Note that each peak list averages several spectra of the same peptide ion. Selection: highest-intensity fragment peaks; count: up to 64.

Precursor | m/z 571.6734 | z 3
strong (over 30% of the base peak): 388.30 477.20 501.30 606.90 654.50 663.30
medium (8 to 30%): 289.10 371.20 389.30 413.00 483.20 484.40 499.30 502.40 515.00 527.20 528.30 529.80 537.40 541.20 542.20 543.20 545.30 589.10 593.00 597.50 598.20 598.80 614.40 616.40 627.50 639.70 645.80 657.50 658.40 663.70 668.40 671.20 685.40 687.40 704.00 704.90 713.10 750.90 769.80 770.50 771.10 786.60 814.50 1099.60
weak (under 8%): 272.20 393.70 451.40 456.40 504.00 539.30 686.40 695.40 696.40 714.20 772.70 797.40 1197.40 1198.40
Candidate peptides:
#1 KWTTVAVLEALLVNR (prob. 99%)
Chemical formula: C79H133N21O21
Monoisotopic mass: 1711.9985 Da
Matched intensity: 56%
Protein match: Ornithine carbamoyltransferase, mitochondrial (arg3, P31317)
Location: 304-318
Order not shown by the fragments: K1-T4, N14-R15
Assigned peaks: 388.30 = y3, 663.30 = b12++, 501.30 = y4, 654.50 = b12-H2O++, 606.90 = b11++, 713.10 = b13++, 289.10 = y2, 786.60 = b7, 389.30 = y3 13C, 515.00 = b9++, 685.40 = y6, 614.40 = y5, 814.50 = y7, 371.20 = y3-NH3, 704.00 = b13-H2O++, 668.40 = y6-NH3, 687.40 = b6, 499.30 = b4-H2O, 502.40 = y4 13C, 616.40 = b5, 598.80 = y11++, 1099.60 = b10, 686.40 = y6 13C, 797.40 = y7-NH3, 393.70 = b7++, 272.20 = y2-NH3

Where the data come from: This sample is of Schizosaccharomyces pombe origin. Fragmentation by CID. Fragments were measured at unit resolution, so match them within 0.5 m/z.